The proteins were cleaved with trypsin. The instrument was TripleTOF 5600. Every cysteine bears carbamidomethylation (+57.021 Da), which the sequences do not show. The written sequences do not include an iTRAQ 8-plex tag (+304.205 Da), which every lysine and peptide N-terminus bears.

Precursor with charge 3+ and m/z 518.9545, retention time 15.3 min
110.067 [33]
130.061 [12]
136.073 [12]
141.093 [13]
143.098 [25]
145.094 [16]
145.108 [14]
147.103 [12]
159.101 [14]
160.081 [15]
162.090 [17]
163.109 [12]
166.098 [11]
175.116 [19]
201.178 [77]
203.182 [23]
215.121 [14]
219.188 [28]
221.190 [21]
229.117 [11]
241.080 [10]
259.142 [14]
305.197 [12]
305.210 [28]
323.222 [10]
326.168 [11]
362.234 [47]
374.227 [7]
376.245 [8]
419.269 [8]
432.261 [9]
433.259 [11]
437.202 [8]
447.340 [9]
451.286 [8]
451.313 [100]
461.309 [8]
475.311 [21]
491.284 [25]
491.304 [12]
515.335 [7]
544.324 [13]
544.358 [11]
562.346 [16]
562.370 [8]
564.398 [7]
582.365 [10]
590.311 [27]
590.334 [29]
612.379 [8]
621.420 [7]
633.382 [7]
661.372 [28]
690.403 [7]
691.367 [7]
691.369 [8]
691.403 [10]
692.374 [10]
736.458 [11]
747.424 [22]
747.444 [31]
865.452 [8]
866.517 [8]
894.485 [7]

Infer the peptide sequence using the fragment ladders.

The neutral mass is 1553.842 Da for the 3+ precursor at m/z 518.9545.

y ions, from the C-terminus, starting at water plus a proton (19.018):
y1 175.116: +156.098 = R
y ion 432.261: +257.145 = a gap, perhaps R + T
y ion 590.334: +158.073 = a gap, perhaps A + S, or G + T
y ion 661.372: +71.038 = A
y ion 865.452: +204.080 = a gap, perhaps F + G
From the last y ion to the intact peptide (MH+): 689.40 = an unresolved gap

Stepping through the b ions from the N-terminus, beginning from a proton (1.007):
b1 362.234: +361.227 = G with the terminal +304.21
b2 475.311: +113.077 = L/I
b3 562.346: +87.035 = S
b4 633.382: +71.036 = A
b5 690.403: +57.021 = G
b6 747.424: +57.021 = G
b7 894.485: +147.061 = F

These singly charged ions give only part of the sequence: GLSAGGFA(158.073 Da)(257.145 Da)R. L is written for L/I.

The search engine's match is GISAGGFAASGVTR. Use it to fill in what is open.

158.073 Da is AS, whose residues add up to 158.069.
257.145 Da is GVT, whose residues add up to 257.138.
Whole peptide: calculated 1553.847 Da, measured 1553.842.

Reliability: 99%
Peaks accounted for: y1 = 175.116; y4 = 432.261; y6 = 590.334; y7 = 661.372; y9 = 865.452; b1 = 362.234; b2 = 475.311; b3 = 562.346; b4 = 633.382; b5 = 690.403; b6 = 747.424; b7 = 894.485; y2-NH3 = 259.142; b3-H2O = 544.324; whole tag = 305.210